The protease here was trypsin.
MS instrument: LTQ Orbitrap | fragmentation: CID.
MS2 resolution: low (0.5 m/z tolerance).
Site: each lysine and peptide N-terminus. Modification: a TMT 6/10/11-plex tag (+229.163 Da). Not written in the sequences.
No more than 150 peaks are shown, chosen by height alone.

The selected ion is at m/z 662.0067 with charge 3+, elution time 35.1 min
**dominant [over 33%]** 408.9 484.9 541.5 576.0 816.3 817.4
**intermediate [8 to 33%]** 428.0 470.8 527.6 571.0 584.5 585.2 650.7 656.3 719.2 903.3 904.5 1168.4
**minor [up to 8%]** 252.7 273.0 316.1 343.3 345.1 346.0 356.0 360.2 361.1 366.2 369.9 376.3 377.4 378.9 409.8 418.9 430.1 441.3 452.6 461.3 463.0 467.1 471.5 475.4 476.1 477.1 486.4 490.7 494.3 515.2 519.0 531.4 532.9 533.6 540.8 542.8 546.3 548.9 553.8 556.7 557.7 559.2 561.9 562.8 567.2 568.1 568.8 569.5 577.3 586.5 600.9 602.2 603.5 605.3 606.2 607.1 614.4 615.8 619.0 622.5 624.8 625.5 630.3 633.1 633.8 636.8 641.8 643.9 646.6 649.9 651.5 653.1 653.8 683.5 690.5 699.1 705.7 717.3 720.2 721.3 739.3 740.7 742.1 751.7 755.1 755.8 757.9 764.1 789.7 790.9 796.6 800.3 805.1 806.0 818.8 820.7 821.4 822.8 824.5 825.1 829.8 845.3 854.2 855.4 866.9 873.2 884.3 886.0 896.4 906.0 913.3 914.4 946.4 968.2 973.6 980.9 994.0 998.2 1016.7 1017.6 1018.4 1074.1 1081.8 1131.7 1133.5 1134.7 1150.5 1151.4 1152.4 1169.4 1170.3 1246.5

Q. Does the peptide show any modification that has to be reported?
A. No modifications to list.

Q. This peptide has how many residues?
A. Residue count: 16.

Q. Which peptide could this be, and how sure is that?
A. DLGSHDNLSPPFVNSR - 99%

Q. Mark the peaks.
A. 576.0 b9-H2O^2 or b9-NH3^2; 816.3 y7; 541.5 b8^2; 484.9 b7^2; 408.9 y7^2; 817.4 y7+i; 903.3 y8; 584.5 b9^2; 656.3 precursor-H2O^3; 428.0 b6^2; 719.2 y6; 1168.4 b9; 360.2 y6^2; 1150.5 b9-H2O; 720.2 y6+i; 1169.4 b9+i; 739.3 b5; 1151.4 b9-H2O+i; 602.2 b4; 345.1 b1

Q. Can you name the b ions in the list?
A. b1, b4, b5, b6, b7, b8 and b9.

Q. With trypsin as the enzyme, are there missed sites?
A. No site was missed.

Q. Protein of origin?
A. Transcription factor 4 (TCF4, P15884), residues 84 to 99.

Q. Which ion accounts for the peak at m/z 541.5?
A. Peak m/z 541.5 -> b8^2: the first 8 residues (DLGSHDNL), charge 2+.